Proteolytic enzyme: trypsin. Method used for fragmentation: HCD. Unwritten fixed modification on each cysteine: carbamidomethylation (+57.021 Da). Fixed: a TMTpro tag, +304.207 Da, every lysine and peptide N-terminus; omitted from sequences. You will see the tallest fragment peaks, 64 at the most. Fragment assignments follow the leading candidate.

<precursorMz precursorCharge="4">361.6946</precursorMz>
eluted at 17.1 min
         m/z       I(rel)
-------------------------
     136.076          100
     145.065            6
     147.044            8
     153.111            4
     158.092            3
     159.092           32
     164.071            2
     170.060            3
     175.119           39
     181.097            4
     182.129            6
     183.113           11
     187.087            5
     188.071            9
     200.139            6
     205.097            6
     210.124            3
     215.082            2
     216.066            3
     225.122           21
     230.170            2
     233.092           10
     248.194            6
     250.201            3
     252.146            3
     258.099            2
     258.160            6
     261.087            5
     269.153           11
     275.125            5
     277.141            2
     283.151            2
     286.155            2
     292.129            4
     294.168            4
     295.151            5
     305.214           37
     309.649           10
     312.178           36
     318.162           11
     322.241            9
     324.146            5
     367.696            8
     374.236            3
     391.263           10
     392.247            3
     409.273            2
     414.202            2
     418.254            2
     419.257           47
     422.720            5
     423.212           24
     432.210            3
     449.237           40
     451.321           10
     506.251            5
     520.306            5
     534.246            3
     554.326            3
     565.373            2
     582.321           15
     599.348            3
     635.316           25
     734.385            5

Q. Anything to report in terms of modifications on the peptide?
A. Nope.

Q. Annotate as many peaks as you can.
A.
y1 +R 175.119
y2 +H 312.178
y3 +H 449.237
y3++ 225.122
y4 +W 635.316
y4++ 318.162
y5 +V 734.385
y5++ 367.696
b1 +N 419.257
b2 +Y 582.321
y1-NH3 158.092
y2-H2O 294.168
y2-NH3 295.151
y3-NH3 432.210
y4-NH3++ 309.649
y6-NH3++ 423.212
a1 391.263
a2 554.326
int(VW-CO) 258.160
int(HH) 275.125
int(VW) 286.155
int(YQ) 292.129
int(WH) 324.146
imm. Y 136.076
imm. W 159.092
whole tag 305.214

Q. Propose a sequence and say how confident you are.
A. NYQVWHHR
Assignment confidence: very high

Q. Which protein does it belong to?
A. Protein farnesyltransferase/geranylgeranyltransferase type-1 subunit alpha (Fnta, Q61239), residues 165 to 172.